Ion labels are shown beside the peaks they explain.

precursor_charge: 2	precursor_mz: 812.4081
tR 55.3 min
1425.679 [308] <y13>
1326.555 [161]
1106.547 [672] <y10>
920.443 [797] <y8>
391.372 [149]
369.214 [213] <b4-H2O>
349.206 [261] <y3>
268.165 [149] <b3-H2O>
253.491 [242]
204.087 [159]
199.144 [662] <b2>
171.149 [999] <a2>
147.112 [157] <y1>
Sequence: VVSTMSVGYDHVTTK (prob. 0.90)
Modified residues: none
Elemental formula: C70H114N18O24S
Calculated mass: 1622.7974 Da
Mass error: +2.6 ppm
Matched intensity: 86%
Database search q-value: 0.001
Organism: Nematostella vectensis
Neutral mass: 1622.802 Da

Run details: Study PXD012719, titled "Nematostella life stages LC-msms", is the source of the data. Biological source: Nematostella vectensis. enzyme=trypsin. Acquisition details: instrument Q Exactive, fragmentation HCD.